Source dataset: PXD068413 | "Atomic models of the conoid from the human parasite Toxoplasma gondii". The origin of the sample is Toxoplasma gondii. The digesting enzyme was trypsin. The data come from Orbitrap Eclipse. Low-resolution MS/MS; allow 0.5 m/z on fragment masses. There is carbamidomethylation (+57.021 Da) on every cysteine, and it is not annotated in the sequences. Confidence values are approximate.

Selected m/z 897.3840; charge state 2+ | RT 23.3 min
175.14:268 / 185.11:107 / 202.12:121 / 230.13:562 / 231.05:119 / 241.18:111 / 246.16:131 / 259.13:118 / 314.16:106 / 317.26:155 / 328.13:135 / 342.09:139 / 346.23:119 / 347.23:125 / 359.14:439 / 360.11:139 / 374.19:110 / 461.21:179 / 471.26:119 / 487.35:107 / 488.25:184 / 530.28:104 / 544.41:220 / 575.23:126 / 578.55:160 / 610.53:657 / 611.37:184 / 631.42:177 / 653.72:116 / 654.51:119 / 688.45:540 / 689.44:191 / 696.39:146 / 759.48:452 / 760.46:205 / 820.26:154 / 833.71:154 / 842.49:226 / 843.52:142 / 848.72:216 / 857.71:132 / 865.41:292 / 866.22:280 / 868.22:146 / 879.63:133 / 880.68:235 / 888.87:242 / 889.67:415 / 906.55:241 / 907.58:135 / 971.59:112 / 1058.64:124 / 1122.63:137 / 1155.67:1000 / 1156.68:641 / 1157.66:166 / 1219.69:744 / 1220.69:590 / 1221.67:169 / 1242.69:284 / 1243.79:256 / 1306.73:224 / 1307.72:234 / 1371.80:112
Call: NDEESPSEM[+15.9949]AGSGGLAAR (0.99)
Share of listed intensity explained: 47%
Cleavages seen: 14 of 17
Protein match: Uncharacterized protein (TGME49_253600, S8FDP2)
Peak identities: y1 +R 175.14, y2 +A 246.16, y3 +A 317.26, y5 +GL 487.35, y6 +G 544.41, y7 +S 631.42, y8 +G 688.45, y9 +A 759.48, y10 +M[+15.9949] 906.55, y12 +SE 1122.63, y13 +P 1219.69, y13^2 610.53, y14 +S 1306.73, b2 +ND 230.13, b3 +E 359.14, b4 +E 488.25, b5 +S 575.23, b3-NH3 342.09, b4-NH3 471.26, a2 202.12, b3 13C 360.11, y8 13C 689.44, y9 13C 760.46, y10 13C 907.58, y13 13C 1220.69